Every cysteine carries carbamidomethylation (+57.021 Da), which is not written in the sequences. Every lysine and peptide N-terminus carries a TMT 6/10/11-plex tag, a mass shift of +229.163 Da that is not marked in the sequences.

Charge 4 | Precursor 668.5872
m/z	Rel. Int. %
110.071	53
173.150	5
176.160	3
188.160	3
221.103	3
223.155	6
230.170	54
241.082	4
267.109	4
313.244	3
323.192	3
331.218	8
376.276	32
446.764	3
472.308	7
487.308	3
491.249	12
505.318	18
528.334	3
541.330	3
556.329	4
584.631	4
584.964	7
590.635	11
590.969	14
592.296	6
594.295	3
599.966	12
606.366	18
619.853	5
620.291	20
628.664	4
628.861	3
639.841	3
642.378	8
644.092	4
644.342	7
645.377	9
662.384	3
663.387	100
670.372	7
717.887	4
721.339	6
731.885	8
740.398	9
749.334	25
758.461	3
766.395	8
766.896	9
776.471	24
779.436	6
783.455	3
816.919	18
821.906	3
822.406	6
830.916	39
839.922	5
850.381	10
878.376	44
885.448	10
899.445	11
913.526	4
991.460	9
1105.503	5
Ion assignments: 376.28: y_1, 505.32: y_2, 606.37: y_3, 663.39: y_4, 776.47: y_5, 913.53: y_6, 331.22: b_1, 491.25: b_2, 620.29: b_3, 749.33: b_4, 878.38: b_5, 991.46: b_6, 1105.50: b_7, 731.89: b_8++, 487.31: y_2-H2O, 645.38: y_4-H2O, 323.19: y_4-H2O++, 758.46: y_5-H2O, 766.40: b_9-H3PO4++, 830.92: b_10-H3PO4++, 899.45: b_11-H3PO4++, 592.30: a_3, 721.34: a_4, 850.38: a_5, 644.09: prec-H3PO4++++, 267.11: internal EH, 472.31: internal NK, 110.07: imm H, 230.17: cleaved tag, 644.34: prec-H3PO4++++ M+1, 766.90: b_9-H3PO4++ M+1
Candidate: TCEEEINKS(+79.97)EHIGTEK (prob. 0.99)
Modifications: phosphorylation on S9; Calculated monoisotopic mass: 2670.3180 Da; Mass error: +0.6 ppm; Bond coverage: 14 of 15; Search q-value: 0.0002; Protein match: DnaJ protein, putative (PF3D7_1136800, Q8IHZ6); Position in protein: 49-64; Organism: Plasmodium falciparum; Order not shown by the fragments: S9-E10

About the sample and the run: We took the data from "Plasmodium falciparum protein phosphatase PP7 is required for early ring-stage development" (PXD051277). Organism(s): Plasmodium falciparum 3D7. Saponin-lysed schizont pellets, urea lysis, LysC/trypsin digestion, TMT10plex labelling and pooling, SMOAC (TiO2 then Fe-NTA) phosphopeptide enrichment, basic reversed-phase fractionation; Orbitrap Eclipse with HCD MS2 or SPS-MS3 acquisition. Recorded for this sample: strain: 3D7 DiCre PP7-HA:loxP; material: schizonts (saponin-lysed parasite pellet); medium: RPMI 1640 with Albumax II in human erythrocytes; extract: SMOAC phosphopeptide enrichment, basic reversed-phase fractionation; tmt channels: vehicle (DMSO) vs rapamycin-induced PP7 disruption, 5 each; fraction: fraction 4. Digestion was done with trypsin. The mass spectrometer used was Orbitrap Eclipse, with HCD as the fragmentation method.